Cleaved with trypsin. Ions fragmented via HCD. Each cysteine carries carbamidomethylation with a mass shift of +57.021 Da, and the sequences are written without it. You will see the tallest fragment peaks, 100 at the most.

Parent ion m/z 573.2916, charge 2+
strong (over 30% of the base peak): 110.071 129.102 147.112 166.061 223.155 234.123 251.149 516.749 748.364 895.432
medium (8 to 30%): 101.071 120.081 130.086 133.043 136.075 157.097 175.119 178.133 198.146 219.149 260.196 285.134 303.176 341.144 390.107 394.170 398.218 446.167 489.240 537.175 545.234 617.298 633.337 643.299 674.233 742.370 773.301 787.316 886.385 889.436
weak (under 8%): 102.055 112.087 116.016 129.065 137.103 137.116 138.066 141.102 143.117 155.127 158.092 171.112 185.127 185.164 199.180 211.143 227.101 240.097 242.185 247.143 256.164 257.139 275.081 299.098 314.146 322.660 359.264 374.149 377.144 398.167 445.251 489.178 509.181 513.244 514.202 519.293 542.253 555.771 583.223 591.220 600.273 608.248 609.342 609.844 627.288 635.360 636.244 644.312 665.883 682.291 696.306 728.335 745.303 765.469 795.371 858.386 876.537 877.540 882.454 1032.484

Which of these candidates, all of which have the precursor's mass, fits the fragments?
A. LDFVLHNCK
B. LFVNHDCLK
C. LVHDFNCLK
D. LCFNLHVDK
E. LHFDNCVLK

Candidate E. How many b and y ions match? 3 for A, 5 for B, 5 for C, 3 for D and 16 for E.

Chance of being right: 99%
Marked peaks: 147.112 y1 +K, 260.196 y2 +L, 359.264 y3 +V, 519.293 y4 +C, 633.337 y5 +N, 748.364 y6 +D, 895.432 y7 +F, 1032.484 y8 +H, 516.749 y8(2+), 251.149 b2 +LH, 398.218 b3 +F, 513.244 b4 +D, 627.288 b5 +N, 314.146 b5(2+), 787.316 b6 +C, 886.385 b7 +V, 129.102 y1-H2O, 130.086 y1-NH3, 242.185 y2-H2O, 223.155 a2, 858.386 a7, 257.139 int HF-CO, 275.081 int NC, 285.134 int HF, 374.149 int NCV, 377.144 int FDN, 390.107 int DNC, 489.178 int DNCV, 514.202 int HFDN, 537.175 int FDNC, 110.071 imm H, 120.081 imm F, 133.043 imm C(cam)